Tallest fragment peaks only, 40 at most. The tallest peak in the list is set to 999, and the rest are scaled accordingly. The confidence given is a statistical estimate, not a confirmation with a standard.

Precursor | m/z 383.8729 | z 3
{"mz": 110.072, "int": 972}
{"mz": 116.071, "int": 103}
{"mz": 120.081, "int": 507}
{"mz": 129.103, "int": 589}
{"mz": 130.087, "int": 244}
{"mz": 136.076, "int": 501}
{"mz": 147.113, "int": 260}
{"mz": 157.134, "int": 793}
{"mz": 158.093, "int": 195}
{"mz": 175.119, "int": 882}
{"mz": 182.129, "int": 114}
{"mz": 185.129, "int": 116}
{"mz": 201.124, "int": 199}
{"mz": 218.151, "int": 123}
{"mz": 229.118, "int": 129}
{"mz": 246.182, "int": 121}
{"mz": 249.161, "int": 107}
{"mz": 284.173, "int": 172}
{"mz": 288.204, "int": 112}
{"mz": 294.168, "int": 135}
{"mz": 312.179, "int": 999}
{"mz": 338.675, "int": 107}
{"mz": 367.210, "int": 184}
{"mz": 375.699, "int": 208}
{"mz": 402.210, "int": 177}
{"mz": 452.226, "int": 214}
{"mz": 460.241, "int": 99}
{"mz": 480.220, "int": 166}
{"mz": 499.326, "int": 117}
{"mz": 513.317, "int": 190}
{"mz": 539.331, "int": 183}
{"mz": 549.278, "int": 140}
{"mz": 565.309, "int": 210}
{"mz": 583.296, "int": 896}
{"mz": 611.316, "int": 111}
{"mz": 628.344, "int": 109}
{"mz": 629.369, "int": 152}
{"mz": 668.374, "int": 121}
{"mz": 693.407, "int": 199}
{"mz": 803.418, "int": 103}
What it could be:
1. HRPSPIDEAK 90%
Precursor mass error: +2.6 ppm
Bond coverage: 4 of 9
Peaks accounted for:
110.072 immonium H
129.103 y(1)-H2O+
130.087 y(1)-NH3+
147.113 y(1)+
201.124 y(2)-NH3+
218.151 y(2)+
294.168 b(2)+
402.210 b(7)++
460.241 b(4)-H2O+
803.418 b(7)+

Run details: Proteins were cut into peptides with trypsin. The instrument in this experiment was Orbitrap Fusion Lumos; ions were fragmented by HCD.